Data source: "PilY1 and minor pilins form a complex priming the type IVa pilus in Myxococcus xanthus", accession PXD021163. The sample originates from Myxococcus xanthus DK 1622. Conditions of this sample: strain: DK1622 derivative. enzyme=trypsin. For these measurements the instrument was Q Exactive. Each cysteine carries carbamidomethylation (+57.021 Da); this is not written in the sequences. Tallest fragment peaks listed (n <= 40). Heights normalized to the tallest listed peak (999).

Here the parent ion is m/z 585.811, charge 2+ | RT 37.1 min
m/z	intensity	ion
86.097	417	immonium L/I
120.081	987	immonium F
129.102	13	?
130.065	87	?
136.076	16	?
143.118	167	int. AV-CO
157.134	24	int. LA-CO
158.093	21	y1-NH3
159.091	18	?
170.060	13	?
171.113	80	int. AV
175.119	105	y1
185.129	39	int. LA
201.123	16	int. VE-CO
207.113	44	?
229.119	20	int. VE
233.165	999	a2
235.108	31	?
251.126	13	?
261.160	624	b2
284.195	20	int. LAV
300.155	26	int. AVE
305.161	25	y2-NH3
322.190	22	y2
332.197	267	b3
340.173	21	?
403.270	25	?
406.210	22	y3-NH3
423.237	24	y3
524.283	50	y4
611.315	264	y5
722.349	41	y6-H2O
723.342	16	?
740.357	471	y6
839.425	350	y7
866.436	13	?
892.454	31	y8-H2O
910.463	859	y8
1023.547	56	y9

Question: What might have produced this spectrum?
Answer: FLAVESTTFR, probability 99%

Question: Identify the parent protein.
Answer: Porin (MXAN_3553, Q1D6H7), residues 413 to 422.